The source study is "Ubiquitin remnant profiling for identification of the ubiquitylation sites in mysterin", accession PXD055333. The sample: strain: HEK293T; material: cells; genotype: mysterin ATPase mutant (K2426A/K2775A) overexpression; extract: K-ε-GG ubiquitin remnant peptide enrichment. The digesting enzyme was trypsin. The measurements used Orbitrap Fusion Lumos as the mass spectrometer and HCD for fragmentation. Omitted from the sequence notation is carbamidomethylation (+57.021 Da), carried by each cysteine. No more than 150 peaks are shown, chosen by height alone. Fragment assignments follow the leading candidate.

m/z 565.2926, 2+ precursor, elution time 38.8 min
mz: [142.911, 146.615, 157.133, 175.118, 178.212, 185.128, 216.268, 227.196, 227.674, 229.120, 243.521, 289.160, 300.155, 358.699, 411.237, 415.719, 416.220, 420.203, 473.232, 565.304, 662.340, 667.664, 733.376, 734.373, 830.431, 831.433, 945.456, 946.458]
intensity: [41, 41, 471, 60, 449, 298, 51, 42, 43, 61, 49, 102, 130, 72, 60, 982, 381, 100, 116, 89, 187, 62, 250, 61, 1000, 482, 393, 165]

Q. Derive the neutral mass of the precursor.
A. 1128.571 Da, obtained as 2 × (m/z − 1.00728).

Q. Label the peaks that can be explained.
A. 175.12 is y1 +R | 289.16 is y2 +N | 420.20 is y3 +M | 662.34 is y4 +K(+114.04) | 733.38 is y5 +A | 830.43 is y6 +P | 415.72 is y6²⁺ | 945.46 is y7 +D | 473.23 is y7²⁺ | 185.13 is b2 +AL | 300.16 is b3 +D | 157.13 is a2 | 229.12 is internal LD | 411.24 is internal PAK(+114.04) | 416.22 is y6²⁺ M+1 | 734.37 is y5 M+1 | 831.43 is y6 M+1 | 946.46 is y7 M+1

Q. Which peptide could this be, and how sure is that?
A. ALDPAK(+114.04)MNR
P(correct): 99%
Not ruled out: none

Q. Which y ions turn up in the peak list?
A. y1, y2, y3, y4, y5, y6 and y7.